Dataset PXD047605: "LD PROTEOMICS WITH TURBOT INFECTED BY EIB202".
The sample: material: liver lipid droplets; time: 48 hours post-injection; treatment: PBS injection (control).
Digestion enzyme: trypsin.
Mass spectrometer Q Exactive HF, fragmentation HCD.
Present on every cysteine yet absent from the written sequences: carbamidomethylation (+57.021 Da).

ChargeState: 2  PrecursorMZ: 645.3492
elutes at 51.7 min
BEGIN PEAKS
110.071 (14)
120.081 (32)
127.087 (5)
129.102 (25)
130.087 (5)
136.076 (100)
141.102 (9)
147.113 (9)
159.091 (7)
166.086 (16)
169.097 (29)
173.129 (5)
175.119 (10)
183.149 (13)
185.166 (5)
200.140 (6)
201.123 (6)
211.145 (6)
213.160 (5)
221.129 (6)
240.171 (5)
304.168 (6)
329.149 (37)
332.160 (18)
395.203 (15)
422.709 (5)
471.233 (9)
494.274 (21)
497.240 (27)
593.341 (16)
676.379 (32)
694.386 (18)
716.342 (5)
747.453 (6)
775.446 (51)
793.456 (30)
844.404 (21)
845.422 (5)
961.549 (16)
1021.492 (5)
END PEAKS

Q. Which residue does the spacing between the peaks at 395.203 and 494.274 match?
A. It works out to 99.071, which fits valine (V) (residue mass 99.068).

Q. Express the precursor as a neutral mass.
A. Multiplying (m/z − 1.00728) by 2 gives a neutral mass of 1288.684 Da.

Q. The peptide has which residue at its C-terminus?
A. F (phenylalanine).

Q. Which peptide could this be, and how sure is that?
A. VSHAVVTVPAYF
Match confidence: firm, 99%

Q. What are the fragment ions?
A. 110.071 (immonium H), 120.081 (immonium F), 136.076 (immonium Y), 166.086 (y1+), 169.097 (b2-H2O+), 173.129 (internal VT-CO), 201.123 (internal VT), 329.149 (y2+), 332.160 (internal PAY), 395.203 (b4+), 494.274 (b5+), 497.240 (y4+), 593.341 (b6+), 676.379 (b7-H2O+), 694.386 (b7+), 775.446 (b8-H2O+), 793.456 (b8+), 961.549 (b10+)

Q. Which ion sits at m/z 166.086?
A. That peak, m/z 166.086, is y1+: the last residue (F), charge 1+.

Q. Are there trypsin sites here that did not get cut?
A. None were missed.

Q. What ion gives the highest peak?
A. m/z 136.076 corresponds to immonium Y, i.e. the immonium ion of tyrosine.

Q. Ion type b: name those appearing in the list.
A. b4, b5, b6, b7, b8 and b10.